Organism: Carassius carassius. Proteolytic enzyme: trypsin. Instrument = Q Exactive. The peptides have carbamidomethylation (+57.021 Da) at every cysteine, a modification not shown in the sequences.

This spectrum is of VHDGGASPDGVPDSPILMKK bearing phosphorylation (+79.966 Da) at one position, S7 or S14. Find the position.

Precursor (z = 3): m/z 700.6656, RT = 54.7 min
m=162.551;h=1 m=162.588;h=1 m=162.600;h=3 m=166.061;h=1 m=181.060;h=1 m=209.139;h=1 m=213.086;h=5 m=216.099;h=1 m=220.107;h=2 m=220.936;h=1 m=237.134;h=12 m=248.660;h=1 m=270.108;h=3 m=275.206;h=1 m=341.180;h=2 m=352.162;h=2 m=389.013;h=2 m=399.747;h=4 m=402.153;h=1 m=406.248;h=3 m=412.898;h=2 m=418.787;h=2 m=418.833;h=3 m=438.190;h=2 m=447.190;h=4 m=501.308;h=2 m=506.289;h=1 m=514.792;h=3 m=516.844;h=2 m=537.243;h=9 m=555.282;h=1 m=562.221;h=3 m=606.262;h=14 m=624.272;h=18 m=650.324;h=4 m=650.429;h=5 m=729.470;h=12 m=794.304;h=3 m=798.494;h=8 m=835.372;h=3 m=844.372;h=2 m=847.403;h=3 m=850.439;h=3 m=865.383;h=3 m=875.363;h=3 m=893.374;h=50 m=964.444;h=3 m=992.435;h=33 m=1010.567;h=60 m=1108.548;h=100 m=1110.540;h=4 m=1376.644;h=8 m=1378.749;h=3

The modification is assigned to S14: VHDGGASPDGVPDS[Phospho]PILMKK. With the modification on S14 there is a fit to b7 at 624.272, b10 at 893.374 and y9 at 1108.548; with it on S7 there is not.

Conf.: secure
Peaks accounted for:
- y9, 1108.548
- y9-H3PO4, 1010.567
- b10, 893.374
- b11, 992.435
- b7, 624.272
- b7-H2O, 606.262
- b2, 237.134
- y6, 729.470
- b6, 537.243
- y7-H3PO4, 798.494
- internal PD, 213.086
- y7-H3PO4 2+, 399.747
- b10 2+, 447.190
- y13-H3PO4, 1378.749
- a11, 964.444
- internal PDG, 270.108
- y3, 406.248
- b10-H2O, 875.363
- a10, 865.383
- b3, 352.162
- b10-H2O 2+, 438.190
- y2, 275.206
- internal GAS, 216.099
- a2, 209.139